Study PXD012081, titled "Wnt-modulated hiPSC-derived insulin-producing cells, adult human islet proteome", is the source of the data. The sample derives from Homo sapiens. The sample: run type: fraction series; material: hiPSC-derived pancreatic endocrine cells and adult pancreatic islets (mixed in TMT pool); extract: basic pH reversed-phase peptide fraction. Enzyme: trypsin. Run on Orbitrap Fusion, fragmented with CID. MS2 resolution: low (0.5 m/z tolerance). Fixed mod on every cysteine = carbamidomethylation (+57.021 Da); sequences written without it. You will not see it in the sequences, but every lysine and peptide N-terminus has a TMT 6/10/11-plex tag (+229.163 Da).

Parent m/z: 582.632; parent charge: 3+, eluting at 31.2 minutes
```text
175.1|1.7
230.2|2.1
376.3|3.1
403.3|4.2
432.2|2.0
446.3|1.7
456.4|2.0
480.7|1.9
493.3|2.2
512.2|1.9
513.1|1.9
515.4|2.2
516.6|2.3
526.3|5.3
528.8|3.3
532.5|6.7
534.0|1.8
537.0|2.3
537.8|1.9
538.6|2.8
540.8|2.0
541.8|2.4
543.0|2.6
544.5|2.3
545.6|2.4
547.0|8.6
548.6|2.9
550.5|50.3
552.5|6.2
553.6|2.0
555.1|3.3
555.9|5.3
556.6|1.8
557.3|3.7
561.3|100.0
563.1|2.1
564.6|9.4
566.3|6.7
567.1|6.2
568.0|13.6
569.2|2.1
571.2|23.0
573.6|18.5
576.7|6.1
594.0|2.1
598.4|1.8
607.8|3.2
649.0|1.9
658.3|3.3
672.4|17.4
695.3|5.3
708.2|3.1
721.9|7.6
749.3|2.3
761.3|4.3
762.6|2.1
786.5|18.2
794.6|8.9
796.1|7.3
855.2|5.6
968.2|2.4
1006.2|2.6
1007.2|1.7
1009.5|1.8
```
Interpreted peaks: y(3) +VER = 403.3, y(5) +YE = 695.3, y(8)++ +YLC = 566.3, b(6)++ = 526.3, b(8)++ +YE = 672.4, b(9)++ +V = 721.9, b(10)++ +E = 786.5
Possible peptides:
- RQTYLCYEVER	99%
Backbone bonds with an ion: 5 of 10; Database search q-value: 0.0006; Source protein: DNA dC->dU-editing enzyme APOBEC-3B (APOBEC3B, Q9UH17); Protein positions: 212-222; Organism: Homo sapiens